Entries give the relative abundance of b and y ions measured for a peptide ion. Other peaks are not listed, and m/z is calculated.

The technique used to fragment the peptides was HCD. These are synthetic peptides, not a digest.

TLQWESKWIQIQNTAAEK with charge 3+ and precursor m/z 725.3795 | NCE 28
```
147.113 = 20 [y1]
215.139 = 65 [b2]
276.155 = 11 [y2]
343.198 = 39 [b3]
347.193 = 22 [y3]
381.193 = 4 [y7^2]
418.230 = 15 [y4]
437.735 = 7 [y8^2]
519.277 = 15 [y5]
529.277 = 10 [b4]
530.267 = 11 [b8^2]
586.809 = 4 [b9^2]
633.320 = 52 [y6]
650.838 = 6 [b10^2]
651.346 = 6 [y11^2]
658.320 = 10 [b5]
715.394 = 15 [y12^2]
745.352 = 9 [b6]
758.910 = 42 [y13^2]
761.379 = 71 [y7]
823.431 = 41 [y14^2]
873.446 = 10 [b7]
874.463 = 78 [y8]
914.473 = 4 [b15^2]
916.471 = 100 [y15^2]
980.500 = 37 [y16^2]
1002.521 = 61 [y9]
1059.526 = 21 [b8]
1115.605 = 31 [y10]
1301.685 = 29 [y11]
1516.812 = 3 [y13]
```

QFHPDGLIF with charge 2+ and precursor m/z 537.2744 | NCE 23
```
166.086 = 100 [y1]
279.170 = 12 [y2]
398.193 = 7 [b7^2]
413.193 = 2 [b3]
661.356 = 1 [y6]
682.294 = 1 [b6]
795.378 = 50 [b7]
798.414 = 1 [y7]
908.462 = 92 [b8]
```

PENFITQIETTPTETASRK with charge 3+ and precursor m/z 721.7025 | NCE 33
```
147.113 = 6 [y1]
227.103 = 17 [b2]
341.146 = 21 [b3]
390.246 = 3 [y3]
396.714 = 2 [y7^2]
445.241 = 36 [y8^2]
461.283 = 6 [y4]
488.214 = 24 [b4]
495.764 = 7 [y9^2]
546.288 = 1 [y10^2]
562.331 = 15 [y5]
601.298 = 23 [b5]
610.810 = 1 [y11^2]
667.352 = 2 [y12^2]
691.373 = 13 [y6]
702.346 = 7 [b6]
731.381 = 2 [y13^2]
781.905 = 6 [y14^2]
792.421 = 18 [y7]
830.404 = 27 [b7]
838.447 = 4 [y15^2]
889.474 = 100 [y8]
943.488 = 8 [b8]
969.002 = 3 [y17^2]
990.521 = 16 [y9]
1033.524 = 1 [y18^2]
1072.531 = 5 [b9]
1091.569 = 22 [y10]
1220.612 = 16 [y11]
1333.696 = 5 [y12]
```

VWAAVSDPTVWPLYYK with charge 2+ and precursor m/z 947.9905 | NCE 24
```
147.113 = 4 [y1]
286.155 = 64 [b2]
310.176 = 25 [y2]
357.192 = 68 [b3]
428.229 = 100 [b4]
473.239 = 12 [y3]
527.298 = 64 [b5]
583.816 = 3 [y9^2]
586.324 = 5 [y4]
614.330 = 11 [b6]
641.329 = 1 [y10^2]
683.376 = 89 [y5]
729.357 = 27 [b7]
734.380 = 1 [y12^2]
769.898 = 2 [y13^2]
805.417 = 5 [y14^2]
869.456 = 56 [y6]
898.456 = 3 [y15^2]
927.457 = 8 [b9]
968.524 = 4 [y7]
1026.526 = 13 [b10]
1069.572 = 4 [y8]
1166.625 = 96 [y9]
1212.605 = 10 [b11]
1281.651 = 28 [y10]
1368.683 = 84 [y11]
1467.752 = 23 [y12]
1538.789 = 13 [y13]
1585.805 = 2 [b14]
1609.826 = 13 [y14]
```

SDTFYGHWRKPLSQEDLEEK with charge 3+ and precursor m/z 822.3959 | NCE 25
```
147.113 = 36 [y1]
276.155 = 81 [y2]
304.114 = 29 [b3]
518.282 = 49 [y4]
575.757 = 25 [b9^2]
594.293 = 24 [y10^2]
639.804 = 85 [b10^2]
736.391 = 24 [y12^2]
788.389 = 32 [b13^2]
829.431 = 22 [y13^2]
897.960 = 25 [y14^2]
926.471 = 53 [y15^2]
974.453 = 57 [b16^2]
1008.003 = 54 [y16^2]
1081.537 = 24 [y17^2]
1095.516 = 100 [b18^2]
1160.037 = 44 [b19^2]
1187.579 = 37 [y10]
```